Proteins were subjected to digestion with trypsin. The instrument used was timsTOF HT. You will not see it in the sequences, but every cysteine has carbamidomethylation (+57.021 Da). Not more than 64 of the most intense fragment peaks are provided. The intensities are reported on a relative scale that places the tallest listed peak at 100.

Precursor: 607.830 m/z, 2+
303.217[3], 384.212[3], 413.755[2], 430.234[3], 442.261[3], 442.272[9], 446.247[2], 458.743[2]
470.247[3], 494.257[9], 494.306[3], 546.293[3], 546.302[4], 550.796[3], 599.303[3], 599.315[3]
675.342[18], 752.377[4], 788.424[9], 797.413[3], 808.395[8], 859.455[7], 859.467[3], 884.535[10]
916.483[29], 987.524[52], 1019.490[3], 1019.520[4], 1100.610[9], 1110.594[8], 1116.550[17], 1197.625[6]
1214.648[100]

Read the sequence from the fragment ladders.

At charge 2+, a precursor m/z of 607.830 gives a neutral mass of 1213.645 Da.

y ladder, read from the C-terminal end, beginning with water plus a proton (19.018):
y2 303.217: +284.199 = a mass that would fit K + R
y4 546.302: +243.085 = a mass that would fit D + Q, or E + N, or G + W
y5 675.342: +129.040 = E
y6 788.424: +113.082 = L/I
y7 859.467: +71.043 = A
y8 916.483: +57.016 = G
y9 987.524: +71.041 = A
y10 1100.610: +113.086 = L/I
Step from the final y ion to the whole peptide (MH+): 114.04 = N

Partial sequence: NLAGALE[243.085][284.199]. Each L may be isoleucine.

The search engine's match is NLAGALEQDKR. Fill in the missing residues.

- QD: calculated 243.086, observed 243.085
- KR: calculated 284.196, observed 284.199
Whole peptide: calculated 1213.641 Da, measured 1213.645.

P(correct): 0.99
Explained peaks: y(2) +KR (303.22); y(4) +QD (546.30); y(5) +E (675.34); y(6) +L (788.42); y(7) +A (859.47); y(7)^2+ (430.23); y(8) +G (916.48); y(8)^2+ (458.74); y(9) +A (987.52); y(9)^2+ (494.26); y(10) +L (1100.61); y(10)^2+ (550.80); b(8) (797.41); prec-NH3^2+ (599.32); prec (1214.65)